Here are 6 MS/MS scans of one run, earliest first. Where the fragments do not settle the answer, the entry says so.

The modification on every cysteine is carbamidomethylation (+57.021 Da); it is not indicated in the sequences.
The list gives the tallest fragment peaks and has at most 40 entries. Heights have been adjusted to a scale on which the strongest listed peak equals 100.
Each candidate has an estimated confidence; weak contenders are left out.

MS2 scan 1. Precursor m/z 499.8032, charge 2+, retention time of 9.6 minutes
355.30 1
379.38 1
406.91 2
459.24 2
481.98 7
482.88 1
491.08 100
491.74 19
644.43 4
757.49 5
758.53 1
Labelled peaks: y6+ (644.43); y7+ (757.49); b3+ (355.30); p-H2O++ (491.08); p-NH3++ (491.74); y7+ isotope (758.53)
Candidate: QLIGKTNPK
P(correct): 90%
Lower-ranked matches: none close
Calculated mass: 997.5920 Da
Intensity explained: 91%
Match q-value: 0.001
From protein: Nucleoside diphosphate kinase (ndk, P31103)

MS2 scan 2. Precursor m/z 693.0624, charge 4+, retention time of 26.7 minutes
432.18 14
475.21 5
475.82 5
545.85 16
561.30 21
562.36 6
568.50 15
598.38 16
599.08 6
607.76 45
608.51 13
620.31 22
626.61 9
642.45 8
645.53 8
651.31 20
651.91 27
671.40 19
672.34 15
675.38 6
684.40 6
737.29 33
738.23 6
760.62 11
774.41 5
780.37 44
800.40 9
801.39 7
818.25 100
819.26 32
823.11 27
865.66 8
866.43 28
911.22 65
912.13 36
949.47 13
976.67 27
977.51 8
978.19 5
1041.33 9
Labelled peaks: y3+ (432.18); y4+ (561.30); y7+ (949.47); y8++ (568.50); b14++ (760.62); b15+++ (545.85); b16++ (911.22); b16+++ (607.76); b17++ (976.67); b18++ (1041.33); b19+++ (737.29); b20+++ (780.37); y5-H2O+ (671.40); y6-H2O+ (800.40); y6+ or b15++ (818.25); y4+ isotope (562.36)
Candidate: IHKIGETHEGASQMDWMEQEQER
P(correct): 90%
Lower-ranked matches: none close
Calculated mass: 2768.2283 Da
Intensity explained: 58%
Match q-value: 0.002
From protein: Elongation factor G (fusA, P80868)

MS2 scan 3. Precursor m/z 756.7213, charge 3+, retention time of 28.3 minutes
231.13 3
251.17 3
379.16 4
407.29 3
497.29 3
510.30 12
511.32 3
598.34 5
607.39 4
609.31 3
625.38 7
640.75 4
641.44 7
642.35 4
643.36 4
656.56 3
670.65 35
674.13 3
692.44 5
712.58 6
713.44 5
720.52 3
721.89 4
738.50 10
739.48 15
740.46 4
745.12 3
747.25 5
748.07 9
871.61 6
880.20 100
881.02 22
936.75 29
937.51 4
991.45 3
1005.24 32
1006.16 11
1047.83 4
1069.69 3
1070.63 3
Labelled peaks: y8+ (991.45); y15++ (880.20); y16++ (936.75); y17++ (1005.24); y17+++ (670.65); b4+ (510.30); b5+ (607.39); y5-H2O+ (641.44); b3-H2O+ (379.16); b4+ isotope (511.32)
Candidate: MKHLPAQDEQVFNAIKNER
P(correct): 90%
Lower-ranked matches: none close
Calculated mass: 2267.1481 Da
Intensity explained: 58%
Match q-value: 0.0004
From protein: Serine hydroxymethyltransferase (glyA, P39148)

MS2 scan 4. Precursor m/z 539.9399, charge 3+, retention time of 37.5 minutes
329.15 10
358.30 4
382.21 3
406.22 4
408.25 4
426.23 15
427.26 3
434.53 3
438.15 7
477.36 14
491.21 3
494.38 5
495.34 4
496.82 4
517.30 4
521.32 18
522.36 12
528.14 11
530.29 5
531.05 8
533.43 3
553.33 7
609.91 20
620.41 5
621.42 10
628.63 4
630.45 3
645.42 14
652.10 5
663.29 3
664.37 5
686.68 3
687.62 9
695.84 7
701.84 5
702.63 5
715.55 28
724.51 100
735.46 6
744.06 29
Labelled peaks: y3+ (406.22); y5+ (664.37); y6+ (735.46); y8++ (496.82); y9++ (553.33); y10++ (609.91); y11++ (645.42); y13++ (724.51); y14+++ (521.32); b4+ (329.15); y4-H2O+ (517.30); y13-H2O++ (715.55)
Candidate: GIGTALLEKAEEACR
P(correct): 90%
Lower-ranked matches: none close
Calculated mass: 1616.8192 Da
Intensity explained: 53%
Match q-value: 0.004
From protein: Uncharacterized protein YxbD (yxbD, P46328)

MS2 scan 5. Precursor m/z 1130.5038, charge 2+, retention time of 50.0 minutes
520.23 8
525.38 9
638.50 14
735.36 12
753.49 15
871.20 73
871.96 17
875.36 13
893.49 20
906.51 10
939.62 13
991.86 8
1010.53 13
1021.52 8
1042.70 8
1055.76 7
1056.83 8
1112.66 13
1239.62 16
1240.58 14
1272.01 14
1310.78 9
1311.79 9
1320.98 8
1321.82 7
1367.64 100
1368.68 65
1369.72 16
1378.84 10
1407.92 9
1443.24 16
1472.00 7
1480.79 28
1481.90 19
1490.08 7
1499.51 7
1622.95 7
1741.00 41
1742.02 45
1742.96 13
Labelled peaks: y5+ (525.38); y6+ (638.50); y7+ (753.49); y8+ (939.62); y9+ (1010.53); y11+ (1239.62); y12+ (1310.78); y13+ (1367.64); y14+ (1480.79); y16+ (1741.00); y16++ (871.20); y17++ (906.51); b5+ (520.23); b8+ (893.49); b10+ (1021.52); b15+ (1622.95); y7-H2O+ (735.36); b8-H2O+ (875.36); y11+ isotope (1240.58); y12+ isotope (1311.79); y13+ isotope (1368.68); y14+ isotope (1481.90); y16+ isotope (1742.02)
Candidate: MDDSAPYIGANDAWDLGYTGK
P(correct): 99%
Lower-ranked matches: none close
Calculated mass: 2258.9790 Da
Intensity explained: 76%
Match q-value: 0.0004
From protein: Minor extracellular protease Vpr (vpr, P29141)

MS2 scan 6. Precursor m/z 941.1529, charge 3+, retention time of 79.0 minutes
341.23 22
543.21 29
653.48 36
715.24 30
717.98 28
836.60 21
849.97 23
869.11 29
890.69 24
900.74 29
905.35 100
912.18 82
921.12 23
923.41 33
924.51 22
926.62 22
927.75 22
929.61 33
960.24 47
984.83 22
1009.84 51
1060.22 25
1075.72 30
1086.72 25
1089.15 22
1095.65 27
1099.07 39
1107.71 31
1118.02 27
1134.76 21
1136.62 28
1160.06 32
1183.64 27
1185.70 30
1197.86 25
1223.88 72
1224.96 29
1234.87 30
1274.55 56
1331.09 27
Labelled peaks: y12+ (1274.55); b12+ (1234.87); b13++ (653.48); b14++ (717.98); b18++ (960.24); b19++ (1009.84); b20++ (1060.22); b21++ (1095.65); b22++ (1160.06); b25++ (1331.09); b21-H2O++ (1086.72)
Candidate: VPTPNVSLVDLVAELNQEVTAEEVNAA
P(correct): 60%
Lower-ranked matches: none close

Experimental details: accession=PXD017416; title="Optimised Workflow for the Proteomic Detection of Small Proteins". The sample derives from Bacillus subtilis subsp. subtilis str. 168. Cells sonicated; optional small-protein enrichment on 8.5 nm pore styrene-divinylbenzene resin; TCEP/iodoacetamide; digestion with trypsin, Lys-C or Arg-C (RapiGest in main experiment); C18 tips; nanoLC C18 20 cm; top20 CID on Orbitrap Elite or top10 HCD on Q Exactive. The protease here was trypsin. How were the ions fragmented? By CID. Fragment tolerance: 0.5 m/z.